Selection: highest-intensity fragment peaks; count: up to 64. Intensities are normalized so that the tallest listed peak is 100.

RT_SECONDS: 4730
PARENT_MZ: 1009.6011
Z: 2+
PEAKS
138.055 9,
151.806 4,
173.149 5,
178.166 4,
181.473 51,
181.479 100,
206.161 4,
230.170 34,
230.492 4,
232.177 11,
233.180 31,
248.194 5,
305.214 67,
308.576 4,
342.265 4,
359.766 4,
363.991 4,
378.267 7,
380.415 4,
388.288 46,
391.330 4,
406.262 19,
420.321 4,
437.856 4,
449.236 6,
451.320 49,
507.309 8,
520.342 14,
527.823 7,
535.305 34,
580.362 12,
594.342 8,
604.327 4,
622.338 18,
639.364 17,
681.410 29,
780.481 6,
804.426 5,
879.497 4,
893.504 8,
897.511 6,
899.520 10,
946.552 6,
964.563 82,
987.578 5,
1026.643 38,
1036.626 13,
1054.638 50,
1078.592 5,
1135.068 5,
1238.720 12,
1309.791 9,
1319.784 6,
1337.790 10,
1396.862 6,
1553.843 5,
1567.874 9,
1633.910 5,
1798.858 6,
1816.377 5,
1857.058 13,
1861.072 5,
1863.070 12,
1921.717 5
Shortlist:
- [TMTpro]-TESK[TMTpro]PSVTEK[TMTpro] (0.99)
Elemental formula: C70[13C]21H155N15[15N]6O28
Calculated mass: 2017.1877 Da
Cleavages seen: 8 of 9
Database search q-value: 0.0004
Source protein: Microtubule-associated protein 1B (Map1b, P14873)
Location: 596-605
Organism: Mus musculus
Precursor neutral mass: 2017.188 Da
Annotation:
  305.214 whole tag
  378.267 a1+
  406.262 b1+
  451.320 y1+
  507.309 a2+
  535.305 b2+
  580.362 y2+
  594.342 a3+
  604.327 b3-H2O+
  622.338 b3+
  681.410 y3+
  780.481 y4+
  946.552 y6-H2O+
  964.563 y6+
  1026.643 a4+
  1036.626 b4-H2O+
  1054.638 b4+
  1238.720 b6+
  1309.791 a7+
  1319.784 b7-H2O+
  1337.790 b7+
  1396.862 y7+
  1567.874 b9+

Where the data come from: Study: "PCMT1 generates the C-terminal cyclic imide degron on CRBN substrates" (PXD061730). Organisms in this study: Homo sapiens and Mus musculus. Urea lysis, reduction and alkylation, methanol-chloroform precipitation, Lys-C/trypsin digestion, TMTpro 16-plex labelling, high-pH reverse-phase fractionation into 20 pooled fractions, LC-MS/MS on an Orbitrap Eclipse. Conditions of this sample: run type: fraction series; material: hippocampus; tmt channels: wild type and Crbn knockout mice (4 each); fraction: 7. Protein cleavage by trypsin. Spectra from Orbitrap Eclipse, fragmentation method HCD.